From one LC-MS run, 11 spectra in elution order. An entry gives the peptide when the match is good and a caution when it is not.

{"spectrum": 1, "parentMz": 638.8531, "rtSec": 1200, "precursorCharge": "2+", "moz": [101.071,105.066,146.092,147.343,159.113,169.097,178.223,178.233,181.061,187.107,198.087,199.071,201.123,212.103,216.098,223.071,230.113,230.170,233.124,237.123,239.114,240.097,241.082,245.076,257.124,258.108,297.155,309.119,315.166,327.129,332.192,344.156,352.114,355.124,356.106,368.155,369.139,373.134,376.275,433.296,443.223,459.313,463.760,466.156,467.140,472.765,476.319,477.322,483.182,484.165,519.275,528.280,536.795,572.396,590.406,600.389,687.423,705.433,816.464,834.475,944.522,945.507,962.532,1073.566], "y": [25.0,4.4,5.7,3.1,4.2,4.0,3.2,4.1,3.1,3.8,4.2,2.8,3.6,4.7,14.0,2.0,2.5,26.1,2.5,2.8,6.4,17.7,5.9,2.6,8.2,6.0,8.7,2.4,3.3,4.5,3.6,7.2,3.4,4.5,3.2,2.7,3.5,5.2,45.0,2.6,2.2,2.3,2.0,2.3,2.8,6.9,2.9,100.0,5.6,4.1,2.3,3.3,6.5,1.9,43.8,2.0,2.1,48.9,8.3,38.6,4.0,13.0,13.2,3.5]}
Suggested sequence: VSQQEDITK[TMT6plex] [secure, 99%]
Backbone bonds with an ion: 7 of 8
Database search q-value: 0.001
Taxon: Rattus norvegicus
Fragment ions: y2 (477.322) | y4 (705.433) | y1 (376.275) | y3 (590.406) | y5 (834.475) | cleaved tag (230.170) | imm Q (101.071) | int(QE-H2O) (240.097) | int(SQ) (216.098) | y6 (962.532) | y6-NH3 (945.507) | b3-H2O (297.155) | y5-H2O (816.464) | int(QQ) (257.124) | int(SQQ) (344.156) | y6-H2O++ (472.765) | y7-H2O++ (536.795) | int(QE) (258.108) | int(QED) (373.134) | int(QED-H2O) (355.124) | a2 (159.113) | int(SQ-H2O) (198.087) | y6-H2O (944.522) | b2-H2O (169.097) | b2 (187.107) | y7-NH3 (1073.566) | b3 (315.166) | int(ED) (245.076) | int(QE-CO) (230.113) | y2-H2O (459.313) | b4 (443.223) | y4-H2O (687.423) | y3-H2O (572.396)

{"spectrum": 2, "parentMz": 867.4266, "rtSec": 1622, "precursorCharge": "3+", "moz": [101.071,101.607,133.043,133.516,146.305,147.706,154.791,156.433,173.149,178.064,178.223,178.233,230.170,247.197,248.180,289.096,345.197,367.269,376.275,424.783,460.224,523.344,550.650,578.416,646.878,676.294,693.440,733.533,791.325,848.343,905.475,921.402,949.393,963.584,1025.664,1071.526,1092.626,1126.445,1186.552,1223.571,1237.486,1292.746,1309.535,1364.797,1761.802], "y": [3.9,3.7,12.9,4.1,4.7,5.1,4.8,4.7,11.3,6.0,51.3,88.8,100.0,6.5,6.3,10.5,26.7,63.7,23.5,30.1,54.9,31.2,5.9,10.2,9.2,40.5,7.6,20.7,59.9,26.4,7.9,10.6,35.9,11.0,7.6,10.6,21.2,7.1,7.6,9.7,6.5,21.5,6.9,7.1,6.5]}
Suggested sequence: [TMT6plex]-N[Deamidated]DTDDGTC[Carbamidomethyl]QASLEDDK[TMT6plex]K[TMT6plex] [secure, 99%]
Backbone bonds with an ion: 13 of 16
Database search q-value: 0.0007
Fragment ions: cleaved tag (230.170) | y2++ (367.269) | b5 (791.325) | b2 (460.224) | b4 (676.294) | b7 (949.393) | y3++ (424.783) | b1 (345.197) | b6 (848.343) | y1 (376.275) | y7 (1292.746) | y5 (1092.626) | y2 (733.533) | imm C(cam) (133.043) | y4 (963.584) | a7 (921.402) | int(C[Carbamidomethyl]Q) (289.096) | y7++ (646.878) | y12++ (905.475) | b9 (1237.486) | imm Q (101.071)

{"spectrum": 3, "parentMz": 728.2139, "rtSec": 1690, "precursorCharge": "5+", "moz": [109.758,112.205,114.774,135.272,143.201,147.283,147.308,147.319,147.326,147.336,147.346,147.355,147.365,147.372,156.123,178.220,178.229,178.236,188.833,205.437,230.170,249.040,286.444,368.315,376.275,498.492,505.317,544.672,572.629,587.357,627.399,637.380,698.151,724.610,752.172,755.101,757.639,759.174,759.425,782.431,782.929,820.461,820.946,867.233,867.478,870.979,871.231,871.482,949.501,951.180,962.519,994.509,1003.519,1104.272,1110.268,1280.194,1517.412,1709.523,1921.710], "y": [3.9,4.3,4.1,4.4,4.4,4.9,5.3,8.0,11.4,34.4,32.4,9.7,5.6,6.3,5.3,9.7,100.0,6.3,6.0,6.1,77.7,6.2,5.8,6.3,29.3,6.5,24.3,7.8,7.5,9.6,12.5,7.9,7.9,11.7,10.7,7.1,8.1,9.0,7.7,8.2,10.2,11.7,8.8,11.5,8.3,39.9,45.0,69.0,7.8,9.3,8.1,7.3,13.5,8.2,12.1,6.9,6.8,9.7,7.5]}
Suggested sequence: [TMT6plex]-K[TMT6plex]AEGQSLTK[TMT6plex]PETDK[TMT6plex]EQESEVEK[TMT6plex] via the M+1 peak [probable, 90%]
Backbone bonds with an ion: 7 of 21
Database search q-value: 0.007
Taxon: Rattus norvegicus
Fragment ions: cleaved tag (230.170) | y1 (376.275) | y2 (505.317) | y13++ (1003.519) | p-NH3^5 (724.610) | y5 (820.461) | y9++ iso1 (782.929) | y3-NH3 (587.357) | y9++ (782.431) | b8++ (637.380) | y6 (949.501) | y13-H2O++ (994.509)

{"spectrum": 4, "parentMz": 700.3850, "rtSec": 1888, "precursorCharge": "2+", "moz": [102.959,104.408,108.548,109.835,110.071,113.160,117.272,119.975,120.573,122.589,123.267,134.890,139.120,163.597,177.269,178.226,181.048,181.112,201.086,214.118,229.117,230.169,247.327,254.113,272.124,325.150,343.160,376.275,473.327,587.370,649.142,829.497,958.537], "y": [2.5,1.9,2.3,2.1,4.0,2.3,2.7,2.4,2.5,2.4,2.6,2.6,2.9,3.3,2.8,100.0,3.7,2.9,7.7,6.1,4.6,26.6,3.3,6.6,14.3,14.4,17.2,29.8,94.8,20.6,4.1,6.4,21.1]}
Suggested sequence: EAAAVEELNPK[TMT6plex] [secure, 99%]
Backbone bonds with an ion: 8 of 10
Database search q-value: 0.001
Taxon: Rattus norvegicus
Fragment ions: y2 (473.327) | y1 (376.275) | cleaved tag (230.169) | y6 (958.537) | y3 (587.370) | b4 (343.160) | b4-H2O (325.150) | b3 (272.124) | b2 (201.086) | b3-H2O (254.113) | y5 (829.497) | int(AAA) (214.118) | int(VE) (229.117)

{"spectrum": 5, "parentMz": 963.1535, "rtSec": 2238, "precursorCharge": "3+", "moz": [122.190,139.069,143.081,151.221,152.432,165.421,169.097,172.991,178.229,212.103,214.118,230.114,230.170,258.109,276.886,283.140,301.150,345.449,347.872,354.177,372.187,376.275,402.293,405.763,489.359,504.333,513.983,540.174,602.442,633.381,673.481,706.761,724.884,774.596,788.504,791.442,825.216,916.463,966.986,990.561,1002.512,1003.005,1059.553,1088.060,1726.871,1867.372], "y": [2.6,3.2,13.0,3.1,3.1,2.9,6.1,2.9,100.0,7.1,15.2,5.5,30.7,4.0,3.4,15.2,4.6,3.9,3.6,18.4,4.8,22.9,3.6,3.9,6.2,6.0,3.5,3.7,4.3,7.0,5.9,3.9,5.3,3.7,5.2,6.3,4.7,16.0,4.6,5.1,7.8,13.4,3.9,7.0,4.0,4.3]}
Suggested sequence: AAAASAAEAGIATPGTEGERDSDDALLK[TMT6plex] [probable, 85%]; else AAASAAAEAGIATPGTEGERDSDDALLK[TMT6plex] [outside chance, 5%]
Backbone bonds with an ion: 12 of 27
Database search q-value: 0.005
Taxon: Rattus norvegicus
Fragment ions for the leading candidate: cleaved tag (230.170) | y1 (376.275) | b5-H2O (354.177) | y15++ (916.463) | b3 (214.118) | y17++ iso1 (1003.005) | b2 (143.081) | y17++ (1002.512) | int(AAS-H2O) (212.103) | y2 (489.359) | y4 (673.481) | int(AAS) (230.114) | y5 (788.504) | y7 (990.561) | b5 (372.187) | int(AAAS) (301.150) | y16++ (966.986) | y3 (602.442) | int(EAG) (258.109)

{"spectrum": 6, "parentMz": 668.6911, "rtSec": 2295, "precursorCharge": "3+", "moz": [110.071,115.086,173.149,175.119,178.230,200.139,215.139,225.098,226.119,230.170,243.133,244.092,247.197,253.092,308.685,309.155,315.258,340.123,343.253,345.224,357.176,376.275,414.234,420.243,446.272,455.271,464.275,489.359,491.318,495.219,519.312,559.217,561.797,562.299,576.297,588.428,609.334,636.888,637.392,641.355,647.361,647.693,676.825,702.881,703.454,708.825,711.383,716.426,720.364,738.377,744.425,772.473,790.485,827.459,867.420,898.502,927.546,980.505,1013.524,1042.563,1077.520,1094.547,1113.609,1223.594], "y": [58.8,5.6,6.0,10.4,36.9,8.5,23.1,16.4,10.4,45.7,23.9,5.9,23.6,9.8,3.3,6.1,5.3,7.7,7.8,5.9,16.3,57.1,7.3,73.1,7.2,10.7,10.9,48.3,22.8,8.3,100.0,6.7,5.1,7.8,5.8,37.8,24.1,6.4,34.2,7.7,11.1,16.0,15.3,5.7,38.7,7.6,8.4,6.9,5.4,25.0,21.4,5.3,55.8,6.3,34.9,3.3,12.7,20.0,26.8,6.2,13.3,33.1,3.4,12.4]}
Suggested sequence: [TMT6plex]-W[Trp->Kynurenin]VPQM[Oxidation]ADHSDVLK[TMT6plex] [probable, 90%]
Backbone bonds with an ion: 11 of 12
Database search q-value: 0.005
Taxon: Rattus norvegicus
Fragment ions: b2 (519.312) | b1 (420.243) | imm H (110.071) | y1 (376.275) | y5 (790.485) | y2 (489.359) | cleaved tag (230.170) | y4 (703.454) | y3 (588.428) | b7-CH4SO (1013.524) | a2 (491.318) | b4 (744.425) | int(HS) (225.098) | p-CH4SO+++ iso1 (647.693) | b7 (1077.520) | y6 (927.546) | p-CH4SO+++ (647.361) | y6++ (464.275) | y6-H2O++ (455.271) | int(PQ) (226.119) | int(DH) (253.092) | int(DHS) (340.123) | b10++ (708.825) | a4 (716.426) | int(PQM[Oxidation]AD) (559.217) | b5-CH4SO (827.459) | y7 (1042.563) | y5-H2O (772.473) | y8 (1113.609) | b6-CH4SO (898.502)

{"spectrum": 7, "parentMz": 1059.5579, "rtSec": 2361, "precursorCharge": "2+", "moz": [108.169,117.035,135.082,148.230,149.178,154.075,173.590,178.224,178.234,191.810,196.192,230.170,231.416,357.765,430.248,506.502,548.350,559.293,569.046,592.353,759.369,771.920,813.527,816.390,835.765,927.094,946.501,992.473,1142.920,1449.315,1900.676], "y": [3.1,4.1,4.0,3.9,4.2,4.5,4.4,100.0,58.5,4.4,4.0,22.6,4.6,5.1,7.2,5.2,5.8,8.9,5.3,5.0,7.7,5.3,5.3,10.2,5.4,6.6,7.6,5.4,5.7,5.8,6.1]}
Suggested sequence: [TMT6plex]-AEEAEGILEPQESEK[TMT6plex] via the M+1 peak [probable, 85%]
Backbone bonds with an ion: 6 of 14
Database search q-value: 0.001
Fragment ions: cleaved tag (230.170) | b6 (816.390) | b3 (559.293) | b5 (759.369) | y6 (946.501) | b2 (430.248) | y3 (592.353)

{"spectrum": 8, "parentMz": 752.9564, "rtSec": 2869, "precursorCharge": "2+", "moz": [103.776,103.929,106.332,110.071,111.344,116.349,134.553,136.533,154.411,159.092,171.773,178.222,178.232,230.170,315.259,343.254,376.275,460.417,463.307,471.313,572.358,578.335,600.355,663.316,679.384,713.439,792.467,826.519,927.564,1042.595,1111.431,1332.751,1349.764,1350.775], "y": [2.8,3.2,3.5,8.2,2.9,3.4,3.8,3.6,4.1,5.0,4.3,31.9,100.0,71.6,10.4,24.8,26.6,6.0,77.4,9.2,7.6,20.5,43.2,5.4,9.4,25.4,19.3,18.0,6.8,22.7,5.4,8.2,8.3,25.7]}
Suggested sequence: [TMT6plex]-LQEILTN[Deamidated]SK[TMT6plex] [secure, 99%]
Backbone bonds with an ion: 8 of 8
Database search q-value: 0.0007
Taxon: Rattus norvegicus
Fragment ions: y2 (463.307) | cleaved tag (230.170) | b3 (600.355) | y1 (376.275) | b4 (713.439) | b1 (343.254) | b7 (1042.595) | y3 (578.335) | y5 (792.467) | b5 (826.519) | a1 (315.259) | y4 (679.384) | b2 (471.313) | a3 (572.358) | b6 (927.564)

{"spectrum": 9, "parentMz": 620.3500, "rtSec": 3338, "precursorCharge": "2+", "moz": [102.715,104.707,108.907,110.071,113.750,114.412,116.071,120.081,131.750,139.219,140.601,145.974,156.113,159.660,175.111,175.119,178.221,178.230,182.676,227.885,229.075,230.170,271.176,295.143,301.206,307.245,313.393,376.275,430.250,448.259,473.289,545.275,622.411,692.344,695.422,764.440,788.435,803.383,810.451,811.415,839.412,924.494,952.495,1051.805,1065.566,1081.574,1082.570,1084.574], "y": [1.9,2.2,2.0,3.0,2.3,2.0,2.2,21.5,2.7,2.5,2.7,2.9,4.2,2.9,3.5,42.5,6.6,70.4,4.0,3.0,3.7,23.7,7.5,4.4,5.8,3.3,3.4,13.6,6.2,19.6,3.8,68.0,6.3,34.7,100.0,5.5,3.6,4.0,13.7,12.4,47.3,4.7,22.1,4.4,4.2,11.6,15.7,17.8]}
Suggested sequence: [TMT6plex]-AEN[Deamidated]FFILR [secure, 99%]
Backbone bonds with an ion: 7 of 7
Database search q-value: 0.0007
Taxon: Rattus norvegicus
Fragment ions: y5 (695.422) | b3 (545.275) | b5 (839.412) | y1 (175.119) | b4 (692.344) | cleaved tag (230.170) | b6 (952.495) | imm F (120.081) | y6 (810.451) | a5 (811.415) | y2-NH3 (271.176) | b2 (430.250) | b1 (301.206) | int(FF) (295.143)

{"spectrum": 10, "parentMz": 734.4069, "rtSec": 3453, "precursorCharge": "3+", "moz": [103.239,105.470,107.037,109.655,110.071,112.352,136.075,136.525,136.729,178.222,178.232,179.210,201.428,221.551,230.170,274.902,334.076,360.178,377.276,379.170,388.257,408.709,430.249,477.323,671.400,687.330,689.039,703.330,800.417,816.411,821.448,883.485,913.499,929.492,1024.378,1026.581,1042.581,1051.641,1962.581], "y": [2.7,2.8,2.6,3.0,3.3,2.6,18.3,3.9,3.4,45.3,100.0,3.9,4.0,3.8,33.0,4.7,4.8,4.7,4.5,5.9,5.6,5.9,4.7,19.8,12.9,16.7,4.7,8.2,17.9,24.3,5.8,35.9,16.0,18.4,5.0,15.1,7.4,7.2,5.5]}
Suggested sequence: [TMT6plex]-EAP[Oxidation]C[Carbamidomethyl]ILIYIPDGHTK[TMT6plex] [favoured, 70%]
Fragment ions: y6 (883.485) | cleaved tag (230.170) | b5 (816.411) | y2 (477.323) | b6 (929.492) | imm Y (136.075) | y14-NH3++ (913.499) | y4 (671.400) | b4 (703.330) | b7 (1042.581) | y12-NH3++ (821.448) | b2 (430.249) | imm H (110.071)

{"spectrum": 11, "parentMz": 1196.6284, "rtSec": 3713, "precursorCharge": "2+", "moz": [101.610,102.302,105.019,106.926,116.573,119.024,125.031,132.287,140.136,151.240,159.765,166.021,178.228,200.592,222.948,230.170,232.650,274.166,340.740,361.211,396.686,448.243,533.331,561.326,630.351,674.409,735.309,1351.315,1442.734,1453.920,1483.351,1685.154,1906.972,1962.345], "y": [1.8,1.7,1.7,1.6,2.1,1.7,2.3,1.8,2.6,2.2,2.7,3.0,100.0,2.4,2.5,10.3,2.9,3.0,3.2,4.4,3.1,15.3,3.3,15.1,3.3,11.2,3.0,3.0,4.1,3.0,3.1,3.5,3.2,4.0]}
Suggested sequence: [TMT6plex]-MSLIFEPADLEQASPATVSR via the M+1 peak [favoured, 80%]
Fragment ions: b2 (448.243) | b3 (561.326) | b4 (674.409) | cleaved tag (230.170) | b1 (361.211) | a3 (533.331) | y6 (630.351)

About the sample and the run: The sample derives from Rattus norvegicus. Proteins were proteolysed with trypsin. Precursors were fragmented using HCD; instrument: Q Exactive.